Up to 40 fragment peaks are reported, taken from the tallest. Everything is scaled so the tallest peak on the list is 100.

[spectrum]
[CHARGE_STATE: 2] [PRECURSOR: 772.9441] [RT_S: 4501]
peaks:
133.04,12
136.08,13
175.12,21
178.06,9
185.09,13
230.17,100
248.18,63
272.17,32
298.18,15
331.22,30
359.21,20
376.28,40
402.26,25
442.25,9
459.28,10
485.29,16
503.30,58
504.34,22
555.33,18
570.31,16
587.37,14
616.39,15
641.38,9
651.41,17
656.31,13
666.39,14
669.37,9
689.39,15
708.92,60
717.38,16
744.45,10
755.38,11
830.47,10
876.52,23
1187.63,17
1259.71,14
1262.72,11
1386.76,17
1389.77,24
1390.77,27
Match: (ac)-AALTRNPQFQK(tmt), 0.99
Modifications: acetylation on the N-terminus and a TMT 6/10/11-plex tag on K11 | Error: +4.1 ppm | Matched intensity: 30% | Backbone bonds with an ion: 7 of 10 | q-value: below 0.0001 | Neutral mass: 1543.874 Da | Stretches of unproven order: A1-A2, T4-R5, P7-Q8
Labelled peaks: 376.28 y1, 504.34 y2, 651.41 y3, 876.52 y5, 185.09 b2, 298.18 b3, 555.33 b5, 669.37 b6, 641.38 a6, 230.17 tag ion

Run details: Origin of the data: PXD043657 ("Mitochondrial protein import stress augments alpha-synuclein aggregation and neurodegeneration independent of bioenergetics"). The sample was obtained from Mus musculus. The sample: material: spinal cord, Triton X-100 insoluble fraction; extract: 0.5% Triton X-100 insoluble fraction. Cleavage enzyme: trypsin. Analysis was carried out on Orbitrap Fusion Lumos.